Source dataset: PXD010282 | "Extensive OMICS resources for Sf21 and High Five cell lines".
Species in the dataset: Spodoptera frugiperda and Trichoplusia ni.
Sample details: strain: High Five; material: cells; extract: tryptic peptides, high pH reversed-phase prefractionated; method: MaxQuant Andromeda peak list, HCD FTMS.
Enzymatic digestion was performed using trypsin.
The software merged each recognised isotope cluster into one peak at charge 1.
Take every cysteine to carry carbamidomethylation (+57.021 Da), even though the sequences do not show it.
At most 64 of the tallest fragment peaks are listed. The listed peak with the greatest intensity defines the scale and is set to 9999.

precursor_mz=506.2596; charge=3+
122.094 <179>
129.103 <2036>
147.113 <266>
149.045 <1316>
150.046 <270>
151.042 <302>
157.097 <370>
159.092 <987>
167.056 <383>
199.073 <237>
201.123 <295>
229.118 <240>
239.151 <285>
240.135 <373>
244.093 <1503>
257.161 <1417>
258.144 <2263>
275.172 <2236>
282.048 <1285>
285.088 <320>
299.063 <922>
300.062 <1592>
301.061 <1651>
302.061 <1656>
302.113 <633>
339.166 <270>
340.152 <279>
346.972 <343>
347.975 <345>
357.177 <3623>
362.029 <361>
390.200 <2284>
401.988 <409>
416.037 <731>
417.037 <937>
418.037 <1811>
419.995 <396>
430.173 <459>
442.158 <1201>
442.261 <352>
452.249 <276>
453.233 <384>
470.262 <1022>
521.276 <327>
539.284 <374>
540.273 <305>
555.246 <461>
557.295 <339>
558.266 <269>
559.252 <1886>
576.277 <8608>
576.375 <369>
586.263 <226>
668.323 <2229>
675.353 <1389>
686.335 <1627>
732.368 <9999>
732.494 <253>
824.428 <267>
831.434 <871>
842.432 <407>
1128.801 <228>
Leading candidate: QDLLSEVGVWDQK
How sure: near certain
Runners-up: none in contention
Precursor mass error: +0.0 ppm | Backbone bonds with an ion: 11 of 12 | Stretches of unproven order: Q1-D2
Ion assignments: 147.113: y1; 275.172: y2; 390.200: y3; 576.277: y4; 675.353: y5; 732.368: y6; 831.434: y7; 244.093: b2; 357.177: b3; 470.262: b4; 557.295: b5; 686.335: b6; 842.432: b8; 129.103: y1-H2O; 257.161: y2-H2O; 258.144: y2-NH3; 558.266: y4-H2O; 559.252: y4-NH3; 339.166: b3-H2O; 340.152: b3-NH3; 452.249: b4-H2O; 453.233: b4-NH3; 539.284: b5-H2O; 540.273: b5-NH3; 668.323: b6-H2O; 157.097: int VG; 201.123: int LS; 229.118: int DL; 302.113: int WD; 430.173: int WDQ; 159.092: immonium W